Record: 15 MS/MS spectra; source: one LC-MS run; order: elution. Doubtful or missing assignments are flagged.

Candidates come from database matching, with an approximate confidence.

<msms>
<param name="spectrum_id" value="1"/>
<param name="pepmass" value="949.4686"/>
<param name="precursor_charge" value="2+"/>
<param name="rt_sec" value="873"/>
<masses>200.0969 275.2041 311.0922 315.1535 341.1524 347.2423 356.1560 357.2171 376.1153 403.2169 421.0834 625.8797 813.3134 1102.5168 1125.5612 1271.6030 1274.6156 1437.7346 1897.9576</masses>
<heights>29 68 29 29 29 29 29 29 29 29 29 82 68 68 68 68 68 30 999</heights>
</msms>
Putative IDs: {"AQENLAEQKFDFSDKK": "60%"}
Explained peaks: y2 = 275.2041 | y9-NH3 = 1125.5612 | y10 = 1271.6030 | b11 = 1274.6156 | y12-H2O = 1437.7346

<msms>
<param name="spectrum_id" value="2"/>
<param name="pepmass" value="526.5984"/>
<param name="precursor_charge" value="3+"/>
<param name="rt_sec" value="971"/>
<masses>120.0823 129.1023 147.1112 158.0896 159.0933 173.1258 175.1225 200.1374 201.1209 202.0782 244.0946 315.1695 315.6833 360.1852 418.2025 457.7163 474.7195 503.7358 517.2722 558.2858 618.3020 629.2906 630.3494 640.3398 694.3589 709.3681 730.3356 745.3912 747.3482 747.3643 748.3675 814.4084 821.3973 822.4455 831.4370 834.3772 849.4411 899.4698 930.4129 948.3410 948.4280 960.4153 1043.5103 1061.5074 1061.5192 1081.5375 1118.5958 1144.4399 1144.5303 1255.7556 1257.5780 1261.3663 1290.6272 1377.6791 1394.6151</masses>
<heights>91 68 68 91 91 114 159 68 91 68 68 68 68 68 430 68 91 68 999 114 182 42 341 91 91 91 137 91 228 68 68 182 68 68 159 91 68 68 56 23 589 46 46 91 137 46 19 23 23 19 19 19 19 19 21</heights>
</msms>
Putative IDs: {"FRQWESNIVNER": "90%"}
Stretches of unproven order: F1-E5, N10-R12
Explained peaks: immonium F = 120.0823 | y1-NH3 = 158.0896 | immonium W = 159.0933 | int. NE = 244.0946 | y5^2 = 315.6833 | y3 = 418.2025 | b7^2 = 474.7195 | y4 = 517.2722 | y10-NH3^2 = 629.2906 | y5 = 630.3494 | b5-NH3 = 730.3356 | b5 = 747.3643 | y7-NH3 = 814.4084 | y7 = 831.4370 | b6 = 834.3772 | b7-H2O = 930.4129 | b7 = 948.4280 | b8-H2O = 1043.5103 | b8 = 1061.5192 | b10-NH3 = 1257.5780

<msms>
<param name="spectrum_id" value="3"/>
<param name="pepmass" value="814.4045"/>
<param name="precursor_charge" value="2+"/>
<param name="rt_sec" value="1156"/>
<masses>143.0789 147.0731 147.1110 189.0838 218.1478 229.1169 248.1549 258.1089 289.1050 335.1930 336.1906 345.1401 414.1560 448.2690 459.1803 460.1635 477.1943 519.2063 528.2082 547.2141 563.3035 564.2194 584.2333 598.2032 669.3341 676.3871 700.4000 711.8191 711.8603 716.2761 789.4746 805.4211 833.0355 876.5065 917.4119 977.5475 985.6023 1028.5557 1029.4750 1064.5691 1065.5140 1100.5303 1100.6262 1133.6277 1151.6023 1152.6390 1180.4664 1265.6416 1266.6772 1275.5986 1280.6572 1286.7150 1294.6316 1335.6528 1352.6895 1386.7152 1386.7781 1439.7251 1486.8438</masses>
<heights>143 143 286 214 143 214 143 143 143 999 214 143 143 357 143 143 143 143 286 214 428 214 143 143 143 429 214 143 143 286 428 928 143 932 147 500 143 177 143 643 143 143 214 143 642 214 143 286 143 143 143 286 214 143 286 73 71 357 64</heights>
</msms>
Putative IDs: {"STSSNSSTSLLDISTK": "99%"}
Stretches of unproven order: S1-T2, S14-T15
Explained peaks: y1 = 147.1110 | b2 = 189.0838 | int. LD = 229.1169 | b3-H2O = 258.1089 | y3 = 335.1930 | b4-H2O = 345.1401 | y4 = 448.2690 | b5-H2O = 459.1803 | b5-NH3 = 460.1635 | b5 = 477.1943 | y5 = 563.3035 | b6 = 564.2194 | y6 = 676.3871 | y14-NH3^2 = 711.8603 | y7 = 789.4746 | y8 = 876.5065 | y9 = 977.5475 | y10 = 1064.5691 | b11 = 1065.5140 | y11 = 1151.6023 | y12 = 1265.6416 | b13-H2O = 1275.5986 | y13-NH3 = 1335.6528 | y13 = 1352.6895 | y14 = 1439.7251

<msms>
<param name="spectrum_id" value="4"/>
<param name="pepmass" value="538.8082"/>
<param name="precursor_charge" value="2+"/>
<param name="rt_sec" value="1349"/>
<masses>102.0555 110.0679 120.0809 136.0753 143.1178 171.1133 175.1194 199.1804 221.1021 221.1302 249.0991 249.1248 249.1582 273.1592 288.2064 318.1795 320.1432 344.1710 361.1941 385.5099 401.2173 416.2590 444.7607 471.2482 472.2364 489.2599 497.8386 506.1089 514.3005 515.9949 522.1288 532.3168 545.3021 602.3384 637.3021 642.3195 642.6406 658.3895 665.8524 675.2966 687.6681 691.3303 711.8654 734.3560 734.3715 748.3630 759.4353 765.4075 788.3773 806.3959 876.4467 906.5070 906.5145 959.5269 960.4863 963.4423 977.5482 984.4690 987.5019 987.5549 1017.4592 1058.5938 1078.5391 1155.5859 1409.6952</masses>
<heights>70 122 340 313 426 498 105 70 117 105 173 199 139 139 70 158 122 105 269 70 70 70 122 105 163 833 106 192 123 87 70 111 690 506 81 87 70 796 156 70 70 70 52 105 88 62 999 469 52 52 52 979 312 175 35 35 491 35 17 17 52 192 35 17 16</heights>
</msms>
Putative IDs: {"VAFTIEQIR": "99%"}
Stretches of unproven order: none
Explained peaks: immonium E = 102.0555 | immonium F = 120.0809 | a2 = 143.1178 | b2 = 171.1133 | y1 = 175.1194 | int. FT-CO = 221.1302 | int. FT = 249.1248 | y4^2 = 273.1592 | y2 = 288.2064 | b3 = 318.1795 | b4-H2O = 401.2173 | y3 = 416.2590 | b5-H2O = 514.3005 | b5 = 532.3168 | y4 = 545.3021 | y5 = 658.3895 | y6 = 759.4353 | y7 = 906.5070 | y8-H2O = 959.5269 | y8 = 977.5482

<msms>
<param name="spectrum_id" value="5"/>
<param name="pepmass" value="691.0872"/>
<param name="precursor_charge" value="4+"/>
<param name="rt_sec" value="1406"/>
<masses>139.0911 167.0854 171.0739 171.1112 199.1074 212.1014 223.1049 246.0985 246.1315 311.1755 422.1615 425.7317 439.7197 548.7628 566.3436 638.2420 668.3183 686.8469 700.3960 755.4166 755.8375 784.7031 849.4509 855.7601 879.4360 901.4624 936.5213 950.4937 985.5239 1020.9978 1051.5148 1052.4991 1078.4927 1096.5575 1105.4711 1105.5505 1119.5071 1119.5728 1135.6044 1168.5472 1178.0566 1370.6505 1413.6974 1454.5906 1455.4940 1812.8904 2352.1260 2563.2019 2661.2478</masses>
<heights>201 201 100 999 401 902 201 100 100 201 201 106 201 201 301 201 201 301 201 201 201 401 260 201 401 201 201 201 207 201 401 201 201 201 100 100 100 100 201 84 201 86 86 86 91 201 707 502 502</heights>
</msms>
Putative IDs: {"TPPNPVDDNGRFTAEVSDFHGVYVK": "90%"}
Stretches of unproven order: T1-P2, P3-N4, P5-V6, D8-V16, S17-D18, F19-K25
Explained peaks: a2 = 171.1112 | b2 = 199.1074 | y21^3 = 784.7031 | y7 = 849.4509 | y18^2 = 1020.9978 | y9 = 1051.5148 | y19^2 = 1078.4927 | y20-NH3^2 = 1119.5071 | b22-NH3^2 = 1168.5472 | y21 = 2352.1260 | y23 = 2563.2019

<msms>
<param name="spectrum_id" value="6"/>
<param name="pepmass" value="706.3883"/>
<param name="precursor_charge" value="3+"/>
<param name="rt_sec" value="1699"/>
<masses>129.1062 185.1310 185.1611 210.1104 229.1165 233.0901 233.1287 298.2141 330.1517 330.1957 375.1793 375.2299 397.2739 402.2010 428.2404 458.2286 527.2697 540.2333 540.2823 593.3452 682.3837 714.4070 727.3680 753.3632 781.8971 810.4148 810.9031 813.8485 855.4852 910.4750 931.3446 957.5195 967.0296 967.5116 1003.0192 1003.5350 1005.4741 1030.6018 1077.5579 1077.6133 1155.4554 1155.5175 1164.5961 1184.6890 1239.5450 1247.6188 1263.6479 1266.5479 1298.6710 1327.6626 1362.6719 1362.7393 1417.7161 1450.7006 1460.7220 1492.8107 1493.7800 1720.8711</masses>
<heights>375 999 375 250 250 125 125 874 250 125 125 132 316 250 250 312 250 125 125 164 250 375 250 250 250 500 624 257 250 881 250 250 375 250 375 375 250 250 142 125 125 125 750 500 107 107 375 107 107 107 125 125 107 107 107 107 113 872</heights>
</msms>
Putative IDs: {"LALVTGAEVVSTFDNPEKVK": "99%"}
Stretches of unproven order: L1-A2, A7-E8, T12-D14, N15-K20
Explained peaks: b2 = 185.1310 | int. EV = 229.1165 | b3 = 298.2141 | b4 = 397.2739 | y6 = 714.4070 | y14^2 = 781.8971 | y15^2 = 810.4148 | y17^2 = 910.4750 | y18^2 = 967.0296 | y9 = 1077.5579 | y10 = 1164.5961 | y11 = 1263.6479 | y12 = 1362.7393 | y16 = 1720.8711

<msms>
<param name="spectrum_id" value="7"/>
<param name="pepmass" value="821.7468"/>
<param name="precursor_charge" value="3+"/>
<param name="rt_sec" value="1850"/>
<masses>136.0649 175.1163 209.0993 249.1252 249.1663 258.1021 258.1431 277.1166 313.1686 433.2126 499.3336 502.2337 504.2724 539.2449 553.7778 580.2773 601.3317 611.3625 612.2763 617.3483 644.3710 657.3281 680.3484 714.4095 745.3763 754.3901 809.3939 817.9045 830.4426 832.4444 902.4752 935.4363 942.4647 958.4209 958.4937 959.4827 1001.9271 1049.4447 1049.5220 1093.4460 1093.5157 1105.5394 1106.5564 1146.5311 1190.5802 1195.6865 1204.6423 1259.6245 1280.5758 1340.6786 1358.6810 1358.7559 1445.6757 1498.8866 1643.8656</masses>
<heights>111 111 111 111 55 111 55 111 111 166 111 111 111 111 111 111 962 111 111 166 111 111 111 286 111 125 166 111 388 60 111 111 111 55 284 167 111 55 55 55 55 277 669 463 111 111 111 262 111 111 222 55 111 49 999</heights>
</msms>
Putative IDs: {"AKGESVATGTEDLVFEDIPESLR": "90%"}
Stretches of unproven order: A1-T10, E11-D12, E20-L22
Explained peaks: y1 = 175.1163 | int. SVA = 258.1431 | b7-H2O^2 = 313.1686 | y4 = 504.2724 | y5 = 601.3317 | y6 = 714.4095 | b16-NH3^2 = 809.3939 | b16^2 = 817.9045 | b10 = 902.4752 | y8 = 958.4937 | y9 = 1105.5394 | b12 = 1146.5311 | y10 = 1204.6423 | b13 = 1259.6245 | b14-H2O = 1340.6786 | b14 = 1358.6810

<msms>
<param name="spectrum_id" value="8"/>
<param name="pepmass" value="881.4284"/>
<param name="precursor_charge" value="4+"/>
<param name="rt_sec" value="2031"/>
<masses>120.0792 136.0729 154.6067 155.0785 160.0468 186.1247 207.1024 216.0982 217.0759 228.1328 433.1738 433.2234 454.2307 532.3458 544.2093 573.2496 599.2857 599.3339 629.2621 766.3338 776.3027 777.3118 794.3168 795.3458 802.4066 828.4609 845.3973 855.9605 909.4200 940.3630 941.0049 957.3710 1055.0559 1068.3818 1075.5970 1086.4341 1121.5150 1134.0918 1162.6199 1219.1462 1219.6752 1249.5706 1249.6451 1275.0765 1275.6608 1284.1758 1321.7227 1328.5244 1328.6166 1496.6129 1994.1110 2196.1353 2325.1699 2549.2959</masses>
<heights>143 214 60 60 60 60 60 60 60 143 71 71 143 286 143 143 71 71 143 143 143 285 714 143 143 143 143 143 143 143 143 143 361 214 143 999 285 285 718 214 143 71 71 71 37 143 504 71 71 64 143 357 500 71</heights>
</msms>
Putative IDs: {"C[+57.0215]PSAQSYYELGASDLEFRFPEPGFLEGVKTK": "90%"}
Stretches of unproven order: C1-Q5, S6-Y7, E16-E21, P22-E26, G27-K31
Explained peaks: immonium F = 120.0792 | immonium Y = 136.0729 | int. QS = 216.0982 | int. EFR = 433.2234 | y5 = 532.3458 | b5 = 544.2093 | b7-H2O = 776.3027 | b7 = 794.3168 | b8-NH3 = 940.3630 | y16^2 = 941.0049 | b8 = 957.3710 | y18^2 = 1055.0559 | y10 = 1075.5970 | b9 = 1086.4341 | y20^2 = 1134.0918 | y21^2 = 1162.6199 | y22^2 = 1219.1462 | y17 = 1994.1110 | y19 = 2196.1353 | y23-NH3 = 2549.2959

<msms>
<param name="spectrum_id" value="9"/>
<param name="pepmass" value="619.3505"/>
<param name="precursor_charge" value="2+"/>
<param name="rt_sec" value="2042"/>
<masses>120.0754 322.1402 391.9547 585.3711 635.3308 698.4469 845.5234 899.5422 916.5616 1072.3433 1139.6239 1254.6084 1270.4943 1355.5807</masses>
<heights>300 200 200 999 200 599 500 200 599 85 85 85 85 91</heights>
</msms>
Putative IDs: {"SSFAFIPSILR": "90%"}
Stretches of unproven order: S1-F3, F5-I6, P7-R11
Explained peaks: b3 = 322.1402 | y5 = 585.3711 | y7 = 845.5234 | y8-NH3 = 899.5422 | y8 = 916.5616

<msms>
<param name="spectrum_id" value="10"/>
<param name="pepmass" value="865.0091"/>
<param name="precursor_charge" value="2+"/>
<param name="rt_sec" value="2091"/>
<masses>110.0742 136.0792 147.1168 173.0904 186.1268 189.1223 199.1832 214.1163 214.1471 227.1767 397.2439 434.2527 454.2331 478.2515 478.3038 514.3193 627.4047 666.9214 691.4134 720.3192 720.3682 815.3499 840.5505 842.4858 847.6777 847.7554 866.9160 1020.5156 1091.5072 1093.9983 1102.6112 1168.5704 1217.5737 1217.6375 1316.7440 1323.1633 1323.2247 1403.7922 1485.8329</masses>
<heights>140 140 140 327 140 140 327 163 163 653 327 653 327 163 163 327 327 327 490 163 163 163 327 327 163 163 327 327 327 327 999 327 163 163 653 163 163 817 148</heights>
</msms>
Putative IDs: {"LLVSTLIEQNALSSLK": "90%"}
Stretches of unproven order: I7-L12, S13-K16
Explained peaks: a2 = 199.1832 | b2 = 227.1767 | y4 = 434.2527 | b5 = 514.3193 | b6 = 627.4047 | y8-H2O = 842.4858 | y10 = 1102.6112 | y12 = 1316.7440 | y13 = 1403.7922 | y14-NH3 = 1485.8329

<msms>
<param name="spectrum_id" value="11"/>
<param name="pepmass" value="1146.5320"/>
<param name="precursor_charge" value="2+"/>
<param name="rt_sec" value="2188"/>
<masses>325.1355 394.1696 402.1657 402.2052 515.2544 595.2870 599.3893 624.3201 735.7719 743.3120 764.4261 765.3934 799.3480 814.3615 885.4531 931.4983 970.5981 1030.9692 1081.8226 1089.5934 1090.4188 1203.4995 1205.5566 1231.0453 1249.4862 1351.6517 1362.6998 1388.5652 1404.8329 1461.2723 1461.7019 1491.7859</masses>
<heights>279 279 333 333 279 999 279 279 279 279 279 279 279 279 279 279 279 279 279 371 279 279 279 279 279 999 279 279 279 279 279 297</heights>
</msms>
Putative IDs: {"AGSGLDNYYFDPLNGLGEFSR": "60%"}
Explained peaks: y5 = 595.2870 | y7 = 765.3934 | b11 = 1203.4995 | y12 = 1351.6517

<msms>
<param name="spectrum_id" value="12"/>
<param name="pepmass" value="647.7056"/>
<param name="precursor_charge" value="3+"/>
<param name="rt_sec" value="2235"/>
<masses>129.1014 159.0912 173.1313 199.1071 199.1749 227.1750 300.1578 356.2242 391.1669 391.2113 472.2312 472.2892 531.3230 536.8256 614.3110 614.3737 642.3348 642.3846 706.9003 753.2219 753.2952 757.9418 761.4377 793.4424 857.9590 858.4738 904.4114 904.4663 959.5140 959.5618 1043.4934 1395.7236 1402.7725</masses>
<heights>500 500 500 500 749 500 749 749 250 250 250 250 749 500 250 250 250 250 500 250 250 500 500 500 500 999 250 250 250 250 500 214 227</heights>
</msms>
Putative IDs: {"LLEALDVDINAVTSALKR": "90%"}
Stretches of unproven order: L5-D8, N10-R18
Explained peaks: b2 = 227.1750 | b3 = 356.2242 | y10^2 = 536.8256 | y14^2 = 757.9418 | y15^2 = 793.4424 | y16^2 = 857.9590 | y9 = 959.5618

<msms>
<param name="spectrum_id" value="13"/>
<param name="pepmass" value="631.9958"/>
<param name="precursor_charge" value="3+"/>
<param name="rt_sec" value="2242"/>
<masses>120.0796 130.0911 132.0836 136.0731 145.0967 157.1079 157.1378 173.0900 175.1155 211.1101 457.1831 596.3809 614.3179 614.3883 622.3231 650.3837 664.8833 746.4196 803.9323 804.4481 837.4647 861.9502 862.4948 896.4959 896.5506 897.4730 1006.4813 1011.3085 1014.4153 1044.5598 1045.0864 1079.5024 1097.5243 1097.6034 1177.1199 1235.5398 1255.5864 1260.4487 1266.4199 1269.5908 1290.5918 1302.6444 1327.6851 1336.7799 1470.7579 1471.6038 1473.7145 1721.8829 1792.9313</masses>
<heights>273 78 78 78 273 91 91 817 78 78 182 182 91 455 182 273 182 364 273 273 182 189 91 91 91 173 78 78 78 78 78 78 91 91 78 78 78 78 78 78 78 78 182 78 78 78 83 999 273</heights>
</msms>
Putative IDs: {"TADDYYLRVFAIAFTK": "90%"}
Stretches of unproven order: Y6-V9, A11-K16
Explained peaks: immonium F = 120.0796 | immonium Y = 136.0731 | a2 = 145.0967 | b2 = 173.0900 | y6 = 650.3837 | y11^2 = 664.8833 | y12^2 = 746.4196 | y13^2 = 803.9323 | b9-H2O = 1079.5024 | b9 = 1097.5243 | y14 = 1721.8829 | y15 = 1792.9313

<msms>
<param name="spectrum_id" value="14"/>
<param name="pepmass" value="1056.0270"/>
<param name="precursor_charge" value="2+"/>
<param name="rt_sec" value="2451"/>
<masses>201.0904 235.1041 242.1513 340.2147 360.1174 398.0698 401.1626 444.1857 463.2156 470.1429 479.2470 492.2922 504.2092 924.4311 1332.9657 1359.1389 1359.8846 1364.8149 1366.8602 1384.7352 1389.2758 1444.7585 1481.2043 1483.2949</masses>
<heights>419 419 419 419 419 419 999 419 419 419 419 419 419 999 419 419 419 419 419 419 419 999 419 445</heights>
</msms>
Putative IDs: {"EAFTMSPQLSEAVVEAFVR": "60%"}
Explained peaks: b2 = 201.0904 | y4 = 492.2922 | y13 = 1444.7585

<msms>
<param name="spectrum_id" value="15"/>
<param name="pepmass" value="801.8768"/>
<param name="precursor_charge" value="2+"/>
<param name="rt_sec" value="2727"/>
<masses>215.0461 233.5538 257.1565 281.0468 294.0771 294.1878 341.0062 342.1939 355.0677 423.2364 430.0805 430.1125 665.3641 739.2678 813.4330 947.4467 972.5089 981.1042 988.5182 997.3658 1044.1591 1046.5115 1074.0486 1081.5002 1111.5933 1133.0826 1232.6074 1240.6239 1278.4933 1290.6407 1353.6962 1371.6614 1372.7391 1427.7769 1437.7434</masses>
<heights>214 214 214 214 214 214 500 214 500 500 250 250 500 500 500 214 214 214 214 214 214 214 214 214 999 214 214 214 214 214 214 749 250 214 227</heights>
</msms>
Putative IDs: {"AC[+57.0215]MEWLFELFTR": "90%"}
Stretches of unproven order: A1-C2, W5-F7, E8-L9, F10-R12
Explained peaks: y3 = 423.2364 | y5 = 665.3641 | y8 = 1111.5933 | y9 = 1240.6239 | y10 = 1371.6614

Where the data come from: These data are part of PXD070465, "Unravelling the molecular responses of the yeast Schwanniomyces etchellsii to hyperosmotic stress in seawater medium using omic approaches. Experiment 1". Sample conditions: organism: Schwanniomyces etchellsii; strain: CECT 11406; material: yeast cells. The protein sample was treated with trypsin for digestion. The instrument was TripleTOF 6600+.